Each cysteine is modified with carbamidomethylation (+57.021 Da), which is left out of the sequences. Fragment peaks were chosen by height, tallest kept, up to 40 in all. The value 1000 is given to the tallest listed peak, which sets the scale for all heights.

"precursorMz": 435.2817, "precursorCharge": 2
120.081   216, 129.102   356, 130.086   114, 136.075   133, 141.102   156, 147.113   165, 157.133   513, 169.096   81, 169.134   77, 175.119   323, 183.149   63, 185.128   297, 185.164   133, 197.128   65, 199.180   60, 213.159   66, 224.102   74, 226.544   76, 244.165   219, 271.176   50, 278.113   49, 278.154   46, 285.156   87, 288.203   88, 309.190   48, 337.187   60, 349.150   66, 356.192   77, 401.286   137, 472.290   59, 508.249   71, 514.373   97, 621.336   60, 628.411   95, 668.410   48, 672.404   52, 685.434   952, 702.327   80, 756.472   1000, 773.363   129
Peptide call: IAGNIILR
Posterior probability: 0.99
PTMs: none; Monoisotopic mass: 868.5494 Da; Precursor mass error: -0.7 ppm; Share of listed intensity explained: 58%; Backbone bonds with an ion: 7 of 7; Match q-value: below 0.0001; Protein: Large ribosomal subunit protein bL27 (Ferpe_0093, H9U9R2); Protein positions: 38-45; Observed mass: 868.549 Da
Explained peaks: 175.119 y1, 288.203 y2, 401.286 y3, 514.373 y4, 628.411 y5, 685.434 y6, 756.472 y7, 185.128 b2, 356.192 b4, 271.176 y2-NH3, 668.410 y6-NH3, 157.133 a2, 285.156 GNI internal

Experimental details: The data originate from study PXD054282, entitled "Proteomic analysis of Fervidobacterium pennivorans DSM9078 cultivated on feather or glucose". The analysed material came from Fervidobacterium pennivorans DSM 9078. Sample conditions: strain: DSM 9078; genome: CP003260. Protease: trypsin. These spectra were measured on Orbitrap Exploris 480.